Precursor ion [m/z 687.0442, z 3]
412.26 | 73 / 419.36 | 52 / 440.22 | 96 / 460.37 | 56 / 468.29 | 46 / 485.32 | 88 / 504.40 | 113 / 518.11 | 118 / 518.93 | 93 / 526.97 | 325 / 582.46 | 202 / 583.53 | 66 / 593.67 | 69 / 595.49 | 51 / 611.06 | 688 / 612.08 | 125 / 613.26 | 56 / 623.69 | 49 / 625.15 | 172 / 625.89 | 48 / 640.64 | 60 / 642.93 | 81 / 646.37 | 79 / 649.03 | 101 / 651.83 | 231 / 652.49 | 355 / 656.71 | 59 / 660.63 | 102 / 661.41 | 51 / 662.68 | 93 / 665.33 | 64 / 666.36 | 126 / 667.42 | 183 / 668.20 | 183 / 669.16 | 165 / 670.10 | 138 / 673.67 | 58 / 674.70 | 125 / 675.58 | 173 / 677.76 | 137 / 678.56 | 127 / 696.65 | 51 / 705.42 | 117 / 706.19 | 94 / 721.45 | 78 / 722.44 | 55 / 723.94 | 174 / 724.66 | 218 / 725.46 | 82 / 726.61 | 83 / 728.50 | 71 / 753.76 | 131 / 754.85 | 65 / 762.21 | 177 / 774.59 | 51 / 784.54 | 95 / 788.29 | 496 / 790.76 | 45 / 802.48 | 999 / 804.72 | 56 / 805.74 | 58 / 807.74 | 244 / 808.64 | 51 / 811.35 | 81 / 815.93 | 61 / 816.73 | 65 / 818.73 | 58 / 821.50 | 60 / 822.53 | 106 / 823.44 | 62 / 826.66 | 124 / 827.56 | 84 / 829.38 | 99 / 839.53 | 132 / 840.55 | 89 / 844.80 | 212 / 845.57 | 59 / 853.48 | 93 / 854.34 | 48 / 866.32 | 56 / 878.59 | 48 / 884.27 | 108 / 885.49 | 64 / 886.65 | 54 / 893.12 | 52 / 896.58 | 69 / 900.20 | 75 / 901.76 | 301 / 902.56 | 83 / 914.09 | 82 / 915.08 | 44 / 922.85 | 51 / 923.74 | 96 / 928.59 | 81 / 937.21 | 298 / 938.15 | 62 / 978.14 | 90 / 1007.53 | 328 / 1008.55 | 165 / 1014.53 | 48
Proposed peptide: DAANLQLLGRPDLSVTFTK (confidence 99%)
Chemical formula: C91H151N25O29
Calculated mass: 2058.1110 Da
Precursor error: -0.1 ppm
Share of listed intensity explained: 32%
Bonds covered: 8 of 18
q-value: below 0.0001
Measured neutral mass: 2058.111 Da
Residues whose order the peaks leave open: D1-A2, Q6-L7, P11-K19
Matched peaks:
- y9+, 1007.53
- y9++, 504.40
- y10++, 582.46
- y11++, 611.06
- y12++, 667.42
- y14++, 788.29
- y15++, 844.80
- y16++, 901.76
- y17++, 937.21
- b5+, 485.32
- b8+, 839.53
- b9+, 896.58
- b10++, 526.97
- b8-H2O+, 821.50
- y13++ or b14-H2O++, 723.94
- b8+ 13C, 840.55
- y9+ 13C, 1008.55

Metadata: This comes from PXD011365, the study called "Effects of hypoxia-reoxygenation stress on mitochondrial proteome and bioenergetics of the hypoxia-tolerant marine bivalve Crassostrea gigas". In terms of species, the sample is from Magallana gigas. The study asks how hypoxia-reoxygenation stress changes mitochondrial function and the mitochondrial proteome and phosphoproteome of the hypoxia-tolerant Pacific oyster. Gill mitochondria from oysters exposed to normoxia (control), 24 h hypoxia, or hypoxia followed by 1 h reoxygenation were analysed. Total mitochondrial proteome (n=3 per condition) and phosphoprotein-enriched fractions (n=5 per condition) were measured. Sample conditions: material: gill mitochondria; extract: phosphoprotein-enriched mitochondrial proteins. Digested with trypsin. Fragment tolerance: 0.5 m/z.